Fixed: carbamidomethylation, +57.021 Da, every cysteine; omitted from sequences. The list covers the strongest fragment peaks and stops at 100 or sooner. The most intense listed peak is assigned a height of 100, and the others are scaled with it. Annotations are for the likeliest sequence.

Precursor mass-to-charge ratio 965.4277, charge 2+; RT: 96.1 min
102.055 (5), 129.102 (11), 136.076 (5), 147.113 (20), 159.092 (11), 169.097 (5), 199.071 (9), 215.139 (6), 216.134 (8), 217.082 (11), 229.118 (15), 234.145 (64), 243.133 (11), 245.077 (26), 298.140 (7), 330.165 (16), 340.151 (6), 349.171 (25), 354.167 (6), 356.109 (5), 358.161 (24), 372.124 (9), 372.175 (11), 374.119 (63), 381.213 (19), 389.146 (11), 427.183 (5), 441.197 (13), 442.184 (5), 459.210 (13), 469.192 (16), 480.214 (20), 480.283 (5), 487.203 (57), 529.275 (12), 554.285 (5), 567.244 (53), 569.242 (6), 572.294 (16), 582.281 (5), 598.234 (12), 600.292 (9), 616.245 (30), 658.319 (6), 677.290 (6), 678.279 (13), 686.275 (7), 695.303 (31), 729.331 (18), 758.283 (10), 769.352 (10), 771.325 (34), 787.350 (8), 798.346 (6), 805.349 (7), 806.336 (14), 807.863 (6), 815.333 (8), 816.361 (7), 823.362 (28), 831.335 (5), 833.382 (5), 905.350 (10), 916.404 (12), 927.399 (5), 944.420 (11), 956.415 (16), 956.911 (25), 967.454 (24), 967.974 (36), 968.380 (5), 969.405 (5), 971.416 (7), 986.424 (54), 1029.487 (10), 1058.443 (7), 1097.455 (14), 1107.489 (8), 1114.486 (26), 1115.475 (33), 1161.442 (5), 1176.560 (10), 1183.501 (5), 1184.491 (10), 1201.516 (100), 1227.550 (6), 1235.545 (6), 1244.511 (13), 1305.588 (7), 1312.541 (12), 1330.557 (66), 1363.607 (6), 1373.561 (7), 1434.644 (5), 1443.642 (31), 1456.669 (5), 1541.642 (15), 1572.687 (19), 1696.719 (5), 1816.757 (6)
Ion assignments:
  102.055 E immonium
  129.102 y1-H2O
  136.076 Y immonium
  147.113 y1
  199.071 internal ES-H2O
  215.139 internal EL-CO
  216.134 y2-H2O
  217.082 internal ES
  229.118 b2
  234.145 y2
  243.133 internal EL
  245.077 internal N(+0.98)E
  330.165 a3
  340.151 b3-H2O
  349.171 y3
  354.167 internal EEL-H2O
  356.109 internal N(+0.98)EE-H2O
  358.161 b3
  372.175 internal EEL
  374.119 internal N(+0.98)EE
  459.210 a4
  469.192 b4-H2O
  480.214 y4
  487.203 b4
  567.244 y5
  572.294 a5
  582.281 b5-H2O
  600.292 b5
  677.290 y6-H2O
  678.279 y6-NH3
  695.303 y6
  729.331 b6
  798.346 b7-H2O
  805.349 y7-H2O
  806.336 y7-NH3
  816.361 b7
  823.362 y7
  927.399 b8-NH3
  944.420 b8
  956.415 precursor-H2O^2+
  956.911 precursor-NH3^2+
  969.405 y8-NH3
  986.424 y8
  1097.455 y9-NH3
  1107.489 b9
  1114.486 y9
  1183.501 y10-H2O
  1184.491 y10-NH3
  1201.516 y10
  1235.545 b10
  1312.541 y11-H2O
  1330.557 y11
  1363.607 b11
  1443.642 y12
  1572.687 y13
  1816.757 y15
Best hit: IN(+0.98)EELESQYQQSMDSK
Match confidence: confident, 99%
Theoretical neutral mass: 1928.8310 Da
Precursor mass error: +5.1 ppm
Explained intensity: 70%
Bond coverage: 15 of 15
Organism: Homo sapiens
Neutral mass: 1928.841 Da
Order taken from the database: none

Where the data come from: The sample analysed here came from Homo sapiens. Sample conditions: material: FFPE prostate tissue; extract: whole cell protein extract; method: super-SILAC spike-in, SAX fractionation, Q Exactive. The sample was digested using trypsin. Precursors were fragmented using HCD.